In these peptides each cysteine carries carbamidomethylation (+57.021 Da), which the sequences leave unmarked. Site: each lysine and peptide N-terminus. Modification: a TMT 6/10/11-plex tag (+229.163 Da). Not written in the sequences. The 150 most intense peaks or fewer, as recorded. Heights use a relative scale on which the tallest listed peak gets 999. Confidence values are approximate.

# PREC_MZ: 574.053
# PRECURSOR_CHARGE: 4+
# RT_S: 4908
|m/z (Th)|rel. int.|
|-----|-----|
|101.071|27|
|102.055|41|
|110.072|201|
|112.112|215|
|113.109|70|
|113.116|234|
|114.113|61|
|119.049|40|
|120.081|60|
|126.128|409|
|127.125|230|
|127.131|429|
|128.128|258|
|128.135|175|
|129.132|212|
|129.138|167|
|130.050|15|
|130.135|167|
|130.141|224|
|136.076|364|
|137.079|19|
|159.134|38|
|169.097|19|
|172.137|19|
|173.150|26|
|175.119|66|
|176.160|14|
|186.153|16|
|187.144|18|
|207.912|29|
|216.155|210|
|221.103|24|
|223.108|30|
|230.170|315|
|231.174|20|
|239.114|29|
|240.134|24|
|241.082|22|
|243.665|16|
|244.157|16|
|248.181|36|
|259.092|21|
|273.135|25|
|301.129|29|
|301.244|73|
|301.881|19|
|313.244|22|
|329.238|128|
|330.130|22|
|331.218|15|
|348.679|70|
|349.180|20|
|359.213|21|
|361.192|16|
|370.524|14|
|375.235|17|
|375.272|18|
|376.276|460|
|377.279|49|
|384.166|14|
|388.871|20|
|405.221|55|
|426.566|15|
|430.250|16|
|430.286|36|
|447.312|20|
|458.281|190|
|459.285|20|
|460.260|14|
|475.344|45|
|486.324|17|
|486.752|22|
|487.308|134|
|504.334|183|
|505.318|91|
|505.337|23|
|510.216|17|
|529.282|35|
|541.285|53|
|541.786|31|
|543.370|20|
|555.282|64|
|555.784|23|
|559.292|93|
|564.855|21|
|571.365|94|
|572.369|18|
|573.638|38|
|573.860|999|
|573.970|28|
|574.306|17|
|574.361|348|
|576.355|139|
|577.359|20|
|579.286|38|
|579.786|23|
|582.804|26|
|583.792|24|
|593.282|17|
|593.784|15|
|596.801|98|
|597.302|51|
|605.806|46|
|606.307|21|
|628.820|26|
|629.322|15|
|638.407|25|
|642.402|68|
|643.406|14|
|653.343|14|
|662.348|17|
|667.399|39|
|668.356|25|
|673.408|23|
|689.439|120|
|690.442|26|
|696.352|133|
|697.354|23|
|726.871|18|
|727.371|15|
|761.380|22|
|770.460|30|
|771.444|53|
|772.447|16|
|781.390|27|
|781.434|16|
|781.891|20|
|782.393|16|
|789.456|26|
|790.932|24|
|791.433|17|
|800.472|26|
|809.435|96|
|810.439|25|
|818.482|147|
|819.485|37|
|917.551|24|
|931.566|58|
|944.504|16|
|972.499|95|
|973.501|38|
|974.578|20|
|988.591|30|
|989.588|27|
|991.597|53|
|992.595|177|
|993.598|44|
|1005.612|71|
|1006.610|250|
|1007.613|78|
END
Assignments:
m/z 376.276: y1 +K
m/z 504.334: y2 +Q
m/z 667.399: y3 +Y
m/z 359.213: b1 +E
m/z 430.250: b2 +A
m/z 559.292: b3 +E
m/z 696.352: b4 +H
m/z 348.679: b4²⁺
m/z 809.435: b5 +L
m/z 405.221: b5²⁺
m/z 972.499: b6 +Y
m/z 486.752: b6²⁺
m/z 555.282: b7²⁺ +H
m/z 370.524: b7³⁺
m/z 605.806: b8²⁺ +T
m/z 662.348: b9²⁺ +L
m/z 726.871: b10²⁺ +E
m/z 486.324: y2-H2O
m/z 487.308: y2-NH3
m/z 244.157: y2-NH3²⁺
m/z 541.285: b3-H2O
m/z 596.801: b8-H2O²⁺
m/z 653.343: b9-H2O²⁺
m/z 761.380: b11-H2O²⁺
m/z 331.218: a1
m/z 668.356: a4
m/z 944.504: a6
m/z 101.071: imm. Q
m/z 102.055: imm. E
m/z 110.072: imm. H
m/z 136.076: imm. Y
m/z 230.170: whole tag
m/z 126.128: tag reporter
m/z 127.125: tag reporter
m/z 127.131: tag reporter
m/z 128.128: tag reporter
m/z 128.135: tag reporter
m/z 129.132: tag reporter
m/z 129.138: tag reporter
m/z 130.135: tag reporter
m/z 130.141: tag reporter
m/z 137.079: imm. Y M+1
m/z 231.174: whole tag M+1
m/z 349.180: b4²⁺ M+1
m/z 377.279: y1 M+1
m/z 505.337: y2 M+1
m/z 555.784: b7²⁺ M+1
m/z 597.302: b8-H2O²⁺ M+1
m/z 606.307: b8²⁺ M+1
m/z 697.354: b4 M+1
m/z 727.371: b10²⁺ M+1
m/z 810.439: b5 M+1
m/z 973.501: b6 M+1
Possible peptides:
* EAEHLYHTLESSYQK, 0.99
Formula: C97[13C]8H159N23[15N]2O32
Cleavages seen: 13 of 14
Protein: CLIP-associating protein 1 (Clasp1, Q80TV8)
Position in protein: 520-534

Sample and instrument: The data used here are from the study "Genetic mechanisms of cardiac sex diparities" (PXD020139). Organism(s): Mus musculus. Experimental condition: material: heart; mixed conditions: sexes and strains or genotypes in one TMT set; fraction: 3. The sample was digested using trypsin. MS instrument: Q Exactive HF | fragmentation: HCD.